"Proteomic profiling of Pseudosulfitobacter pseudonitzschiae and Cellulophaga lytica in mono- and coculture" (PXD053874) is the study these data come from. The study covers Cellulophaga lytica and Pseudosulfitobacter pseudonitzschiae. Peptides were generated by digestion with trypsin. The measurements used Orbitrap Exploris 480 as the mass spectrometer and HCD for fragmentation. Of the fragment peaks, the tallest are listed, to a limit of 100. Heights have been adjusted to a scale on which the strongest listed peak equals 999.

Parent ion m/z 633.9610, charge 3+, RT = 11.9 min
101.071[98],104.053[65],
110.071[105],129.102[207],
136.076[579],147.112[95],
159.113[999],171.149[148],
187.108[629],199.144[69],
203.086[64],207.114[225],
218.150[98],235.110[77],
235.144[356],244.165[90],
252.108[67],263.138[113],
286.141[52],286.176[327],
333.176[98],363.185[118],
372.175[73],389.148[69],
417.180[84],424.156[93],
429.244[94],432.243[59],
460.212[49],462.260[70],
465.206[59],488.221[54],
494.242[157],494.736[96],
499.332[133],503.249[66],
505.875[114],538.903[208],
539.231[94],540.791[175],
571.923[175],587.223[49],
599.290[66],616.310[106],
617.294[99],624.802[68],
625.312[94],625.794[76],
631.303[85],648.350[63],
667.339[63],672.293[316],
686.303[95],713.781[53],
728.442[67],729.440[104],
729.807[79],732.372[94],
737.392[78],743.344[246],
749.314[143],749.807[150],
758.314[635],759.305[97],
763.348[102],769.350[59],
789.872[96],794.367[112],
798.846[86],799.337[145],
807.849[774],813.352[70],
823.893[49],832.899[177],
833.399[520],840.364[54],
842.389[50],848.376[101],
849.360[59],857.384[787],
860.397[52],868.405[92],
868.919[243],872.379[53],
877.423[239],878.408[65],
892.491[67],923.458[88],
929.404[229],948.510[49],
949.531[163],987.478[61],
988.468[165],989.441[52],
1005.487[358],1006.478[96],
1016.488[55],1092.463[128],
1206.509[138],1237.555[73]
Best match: SVVVGDHNYGEGSSREHA [secure]
Mods: none
Bonds covered: 11 of 17
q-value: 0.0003
Protein: Aconitate hydratase A (Celly_0466, F0R9H9)
Location: 631-648
Protein's organism: Cellulophaga lytica
Peptide ends: one end was not made by the enzyme
Residues whose order the peaks leave open: S1-V2, G12-S13, S14-A18
Explained peaks: 599.290 = y(5); 743.344 = y(7); 372.175 = y(7)++; 872.379 = y(8); 929.404 = y(9); 465.206 = y(9)++; 1092.463 = y(10); 1206.509 = y(11); 672.293 = y(12)++; 729.807 = y(13)++; 758.314 = y(14)++; 807.849 = y(15)++; 538.903 = y(15)+++; 857.384 = y(16)++; 571.923 = y(16)+++; 187.108 = b(2); 286.176 = b(3); 494.242 = y(4)-H2O; 749.314 = y(14)-H2O++; 749.807 = y(14)-NH3++; 798.846 = y(15)-H2O++; 799.337 = y(15)-NH3++; 848.376 = y(16)-H2O++; 159.113 = a(2); 171.149 = VV-CO internal; 199.144 = VV internal; 252.108 = HN internal; 424.156 = GDHN internal; 460.212 = SSRE internal; 110.071 = imm(H); 136.076 = imm(Y)